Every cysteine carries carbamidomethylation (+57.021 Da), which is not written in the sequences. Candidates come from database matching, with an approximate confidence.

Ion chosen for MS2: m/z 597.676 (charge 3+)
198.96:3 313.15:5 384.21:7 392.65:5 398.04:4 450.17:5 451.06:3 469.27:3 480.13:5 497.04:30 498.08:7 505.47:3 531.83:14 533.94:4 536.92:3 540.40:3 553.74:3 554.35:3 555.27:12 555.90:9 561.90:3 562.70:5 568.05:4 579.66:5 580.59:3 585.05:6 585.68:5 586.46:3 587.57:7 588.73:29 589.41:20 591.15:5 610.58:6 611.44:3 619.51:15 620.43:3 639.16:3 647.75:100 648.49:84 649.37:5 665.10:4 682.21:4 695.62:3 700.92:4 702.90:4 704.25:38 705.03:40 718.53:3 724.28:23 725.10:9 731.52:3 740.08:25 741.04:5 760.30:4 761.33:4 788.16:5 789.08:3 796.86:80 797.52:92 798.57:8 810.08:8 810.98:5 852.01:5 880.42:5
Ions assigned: 313.15 [b3] | 384.21 [b4] | 531.83 [y16 3+] | 554.35 [b6] | 555.27 [y11 2+] | 619.51 [y12 2+] | 647.75 [y13 2+] | 704.25 [y14 2+] | 740.08 [y15 2+] | 796.86 [y16 2+]
Shortlist:
- VVNALGQPIDGKGPINAK: 90%
Mods: none
Formula: C79H135N23O24
Share of listed intensity explained: 36%
Backbone bonds with an ion: 6 of 17
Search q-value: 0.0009
Order taken from the database: P8-K18

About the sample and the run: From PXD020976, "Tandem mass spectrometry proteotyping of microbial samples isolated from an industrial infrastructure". Proteolytic enzyme: trypsin. Instrument = LTQ Orbitrap. MS2 resolution: low (0.5 m/z tolerance).